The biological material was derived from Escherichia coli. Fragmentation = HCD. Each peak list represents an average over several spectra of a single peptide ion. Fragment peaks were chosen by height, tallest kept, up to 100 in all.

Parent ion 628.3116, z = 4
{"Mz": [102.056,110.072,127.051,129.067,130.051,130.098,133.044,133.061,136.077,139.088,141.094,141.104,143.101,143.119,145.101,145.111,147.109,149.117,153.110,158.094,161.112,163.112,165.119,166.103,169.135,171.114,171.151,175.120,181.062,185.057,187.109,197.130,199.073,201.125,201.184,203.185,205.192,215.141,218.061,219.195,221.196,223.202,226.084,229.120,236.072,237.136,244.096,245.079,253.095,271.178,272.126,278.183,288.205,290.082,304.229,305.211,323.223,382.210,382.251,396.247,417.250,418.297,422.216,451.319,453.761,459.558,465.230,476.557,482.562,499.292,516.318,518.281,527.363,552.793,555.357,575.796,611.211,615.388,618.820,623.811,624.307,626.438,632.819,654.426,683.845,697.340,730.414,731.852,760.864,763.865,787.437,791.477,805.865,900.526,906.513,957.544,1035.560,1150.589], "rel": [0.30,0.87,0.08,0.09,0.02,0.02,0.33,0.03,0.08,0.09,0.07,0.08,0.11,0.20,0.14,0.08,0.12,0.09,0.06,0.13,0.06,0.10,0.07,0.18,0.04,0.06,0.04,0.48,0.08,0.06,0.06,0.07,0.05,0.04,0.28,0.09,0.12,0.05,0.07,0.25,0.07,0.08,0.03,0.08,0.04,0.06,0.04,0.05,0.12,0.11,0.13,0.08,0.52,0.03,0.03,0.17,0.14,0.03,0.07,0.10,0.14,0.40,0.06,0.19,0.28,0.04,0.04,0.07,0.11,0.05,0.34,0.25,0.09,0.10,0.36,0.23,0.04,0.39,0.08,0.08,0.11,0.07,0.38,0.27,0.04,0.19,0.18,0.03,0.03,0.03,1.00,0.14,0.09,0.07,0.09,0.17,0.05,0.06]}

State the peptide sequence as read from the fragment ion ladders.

For precursor m/z 628.3116 and charge 4+: neutral mass 2509.217 Da.

Start at 19.018 (water plus a proton) and follow the y series from the C-terminus:
y1 175.120: +156.102 = R
y2 288.205: +113.085 = L/I
y3 417.250: +129.045 = E
y4 516.318: +99.068 = V
y5 615.388: +99.070 = V
y6 730.414: +115.026 = D
y7 787.437: +57.023 = G
y8 900.526: +113.089 = L/I
y9 957.544: +57.018 = G
Intact peptide (MH+) less the final y ion: 1552.68 = a gap, not read here

b series, N-terminal residue first, counted from a proton (1.007):
b1 418.297: +417.290 = L/I with the terminal +304.21
b2 555.357: +137.060 = H
b3 654.426: +99.069 = V
b4 791.477: +137.051 = H
b5 906.513: +115.036 = D
b6 1035.560: +129.047 = E
b7 1150.589: +115.029 = possibly D

The complement of y 957.544 lies 403.10 from b 1150.589: a gap, not read here

These steps get as far as [iTRAQ8plex]-LHVHDE(115.029 Da)(403.10 Da)GLGDVVELR, leaving the gaps open. L = Leu or Ile.

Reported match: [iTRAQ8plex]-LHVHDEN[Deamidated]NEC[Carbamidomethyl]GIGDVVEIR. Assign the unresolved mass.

N[Deamidated] weighs 115.027, for the gap of 115.029.
NEC[Carbamidomethyl] weighs 403.116, for the gap of 403.10.
The peptide's calculated mass is 2509.217 Da.

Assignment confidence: 95%
Alternatives: [iTRAQ8plex]-LHVHDENN[Deamidated]EC[Carbamidomethyl]GIGDVVEIR, 5%
Fragment assignments for the first candidate: y7 (787.437); imm H (110.072); y2 (288.205); y1 (175.120); b1 (418.297); y5 (615.388); b8++ (632.819); b2 (555.357); y4 (516.318); imm C(cam) (133.044); imm E (102.056); b5++ (453.761); b3 (654.426); b6++ (518.281); b7++ (575.796); internal-GI-CO (143.119); b9++ (697.340); y6 (730.414); tag ion (305.211); y9 (957.544); y3 (417.250); b4 (791.477); internal-GDV (272.126); y1-NH3 (158.094); internal-HD (253.095); y2-NH3 (271.178); b8-NH3++ (624.307); b4++ (396.247); b11++ (805.865); a2 (527.363); b5 (906.513); internal-VE (229.120); b2++ (278.183); y11++ (623.811); internal-C[Carbamidomethyl]G (218.061); y8 (900.526); a3 (626.438); b7 (1150.589); internal-GI (171.114); internal-HV (237.136); b8+++ (422.216); b6 (1035.560); internal-DE (245.079); y4-NH3 (499.292); internal-VE-CO (201.125); internal-NE (244.096); b9+++ (465.230); internal-NE-H2O (226.084); internal-EC[Carbamidomethyl] (290.082)